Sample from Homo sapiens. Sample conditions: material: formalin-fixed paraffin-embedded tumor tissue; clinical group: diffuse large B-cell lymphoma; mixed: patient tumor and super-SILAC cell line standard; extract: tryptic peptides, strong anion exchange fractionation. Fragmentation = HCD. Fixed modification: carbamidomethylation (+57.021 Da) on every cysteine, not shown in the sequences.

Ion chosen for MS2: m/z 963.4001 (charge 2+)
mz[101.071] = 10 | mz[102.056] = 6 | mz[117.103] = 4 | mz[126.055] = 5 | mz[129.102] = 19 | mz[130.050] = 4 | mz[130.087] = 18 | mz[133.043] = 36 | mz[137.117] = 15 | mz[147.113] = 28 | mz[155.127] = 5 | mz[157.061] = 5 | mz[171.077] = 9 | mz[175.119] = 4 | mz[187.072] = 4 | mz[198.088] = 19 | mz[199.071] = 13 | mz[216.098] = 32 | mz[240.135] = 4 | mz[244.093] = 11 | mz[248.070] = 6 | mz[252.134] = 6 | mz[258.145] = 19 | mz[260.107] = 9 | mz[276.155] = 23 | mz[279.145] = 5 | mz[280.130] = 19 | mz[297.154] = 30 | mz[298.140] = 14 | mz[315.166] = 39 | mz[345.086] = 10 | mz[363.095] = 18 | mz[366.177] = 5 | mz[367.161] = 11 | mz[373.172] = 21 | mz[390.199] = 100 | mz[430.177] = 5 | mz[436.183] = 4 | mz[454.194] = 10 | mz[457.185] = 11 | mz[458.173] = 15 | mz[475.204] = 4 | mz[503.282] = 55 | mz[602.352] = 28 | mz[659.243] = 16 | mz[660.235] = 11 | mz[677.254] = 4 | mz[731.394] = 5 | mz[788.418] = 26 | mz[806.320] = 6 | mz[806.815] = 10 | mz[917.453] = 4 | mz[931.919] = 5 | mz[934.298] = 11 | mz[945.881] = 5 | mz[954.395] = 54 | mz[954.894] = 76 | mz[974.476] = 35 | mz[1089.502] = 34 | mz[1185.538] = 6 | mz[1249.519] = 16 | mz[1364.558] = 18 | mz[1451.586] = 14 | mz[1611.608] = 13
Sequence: QSVCSDCN(+0.98)GEGEVINEK - confident, 99%
Mods: deamidation on N8 | Molecular formula: C74H120N22O34S2 | Precursor mass error: +4.0 ppm | Cleavages seen: 15 of 16 | Source protein: DnaJ homolog subfamily A member 2 (DNAJA2, O60884) | Position in protein: 183-199 | Precursor neutral mass: 1924.786 Da
Fragment assignments: [(101.071, "a1"), (102.056, "immonium E"), (129.102, "y1-18"), (130.087, "y1-17"), (133.043, "immonium C(cam)"), (147.113, "y1"), (187.072, "internal GE"), (198.088, "b2-18"), (199.071, "b2-17"), (216.098, "b2"), (244.093, "internal NE"), (248.070, "internal CS"), (258.145, "y2-18"), (260.107, "internal VC"), (276.155, "y2"), (297.154, "b3-18"), (298.140, "b3-17"), (315.166, "b3"), (345.086, "internal CSD-18"), (363.095, "internal CSD"), (373.172, "y3-17"), (390.199, "y3"), (457.185, "b4-18"), (458.173, "b4-17"), (475.204, "b4"), (503.282, "y4"), (602.352, "y5"), (659.243, "b6-18"), (660.235, "b6-17"), (677.254, "b6"), (731.394, "y6"), (788.418, "y7"), (806.320, "y14^2+"), (806.815, "y14^2+ isotope"), (917.453, "y8"), (934.298, "b8-18"), (954.395, "precursor-18^2+"), (954.894, "precursor-17^2+"), (974.476, "y9"), (1089.502, "y10"), (1249.519, "y11"), (1364.558, "y12"), (1451.586, "y13"), (1611.608, "y14")]